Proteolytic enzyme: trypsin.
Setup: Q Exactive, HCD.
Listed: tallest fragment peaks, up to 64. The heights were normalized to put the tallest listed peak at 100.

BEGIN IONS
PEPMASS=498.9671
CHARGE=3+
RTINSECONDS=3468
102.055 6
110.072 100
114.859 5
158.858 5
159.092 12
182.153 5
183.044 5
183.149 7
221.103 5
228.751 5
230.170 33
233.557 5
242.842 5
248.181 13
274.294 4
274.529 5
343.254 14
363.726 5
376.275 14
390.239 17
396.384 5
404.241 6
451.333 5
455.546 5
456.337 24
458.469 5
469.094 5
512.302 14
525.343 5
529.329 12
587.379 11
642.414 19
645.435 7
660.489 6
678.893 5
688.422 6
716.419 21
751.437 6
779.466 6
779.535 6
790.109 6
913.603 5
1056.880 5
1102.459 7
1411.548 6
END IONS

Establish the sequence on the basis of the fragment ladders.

A precursor at m/z 498.9671 with charge 3+ means a neutral mass of 1493.879 Da.

Series: y; read from: C-terminus; start: water plus a proton (19.018):
y1 376.275: +357.257 = K(+229.16)
y2 529.329: +153.054 = H(+15.99)
y3 642.414: +113.085 = L/I
y4 779.466: +137.052 = H
MH+ minus the last y ion: 715.42 = residues left unassigned

The b ladder begins at 1.007 (a proton) and is read from the N-terminus:
b1 343.254: +342.247 = L/I with the terminal +229.16
b2 456.337: +113.083 = L/I
b3 587.379: +131.042 = M
b4 716.419: +129.040 = E

Peptide matched to the spectrum: (+229.16)-ILMEHIH(+15.99)K(+229.16), computed mass 1493.879 Da. The masses do not tell L from I, so that choice is not read from the ladders.

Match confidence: 90%
Assignments: 102.055 imm. E, 110.072 imm. H, 230.170 intact tag, 343.254 b1, 376.275 y1, 390.239 y4(2+), 456.337 b2, 512.302 y2-17, 529.329 y2, 587.379 b3, 642.414 y3, 688.422 a4, 716.419 b4, 779.466 y4